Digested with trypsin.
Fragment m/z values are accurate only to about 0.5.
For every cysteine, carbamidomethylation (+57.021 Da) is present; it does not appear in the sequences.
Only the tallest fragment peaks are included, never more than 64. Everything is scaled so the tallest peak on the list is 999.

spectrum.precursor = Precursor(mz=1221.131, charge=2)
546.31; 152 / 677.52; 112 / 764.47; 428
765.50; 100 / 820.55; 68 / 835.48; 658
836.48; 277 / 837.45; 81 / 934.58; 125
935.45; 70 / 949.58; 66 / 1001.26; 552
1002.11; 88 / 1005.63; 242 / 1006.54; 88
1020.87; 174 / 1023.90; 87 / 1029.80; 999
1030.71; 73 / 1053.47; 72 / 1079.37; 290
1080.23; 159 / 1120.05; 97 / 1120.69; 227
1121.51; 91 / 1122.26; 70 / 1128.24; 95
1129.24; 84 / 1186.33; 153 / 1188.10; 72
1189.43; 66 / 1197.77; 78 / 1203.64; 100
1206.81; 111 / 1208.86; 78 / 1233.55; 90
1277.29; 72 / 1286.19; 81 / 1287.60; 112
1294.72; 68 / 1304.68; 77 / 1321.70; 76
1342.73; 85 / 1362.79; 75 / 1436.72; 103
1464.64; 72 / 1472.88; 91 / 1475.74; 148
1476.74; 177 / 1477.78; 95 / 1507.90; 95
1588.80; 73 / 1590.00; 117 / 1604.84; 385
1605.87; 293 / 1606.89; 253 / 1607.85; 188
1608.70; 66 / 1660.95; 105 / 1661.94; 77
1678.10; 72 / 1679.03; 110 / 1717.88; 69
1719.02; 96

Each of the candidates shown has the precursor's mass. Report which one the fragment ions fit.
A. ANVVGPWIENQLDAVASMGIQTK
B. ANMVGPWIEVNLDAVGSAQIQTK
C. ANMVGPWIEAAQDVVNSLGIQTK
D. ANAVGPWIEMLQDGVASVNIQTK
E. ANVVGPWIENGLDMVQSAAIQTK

Final answer: A, ANVVGPWIENQLDAVASMGIQTK. Matched fragment ions of the b and y series: 23 for A, 2 for B, 2 for C, 1 for D and 10 for E.

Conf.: 99%
Fragment assignments: 546.31 -> y5; 677.52 -> y6; 764.47 -> y7; 765.50 -> y7 M+1; 820.55 -> b8-NH3; 835.48 -> y8; 836.48 -> y8 M+1; 934.58 -> y9; 935.45 -> y9 M+1; 949.58 -> b9-NH3; 1001.26 -> y18^2+; 1005.63 -> y10; 1006.54 -> y10 M+1; 1029.80 -> y19^2+; 1079.37 -> y20^2+; 1120.69 -> y11; 1121.51 -> y11 M+1; 1208.86 -> b11; 1304.68 -> b12-NH3; 1321.70 -> b12; 1436.72 -> b13; 1475.74 -> y14; 1507.90 -> b14; 1588.80 -> b15-H2O; 1604.84 -> y15; 1605.87 -> y15 M+1; 1606.89 -> b15; 1607.85 -> b15 M+1; 1660.95 -> b16-NH3; 1661.94 -> b16-NH3 M+1; 1678.10 -> b16; 1717.88 -> y16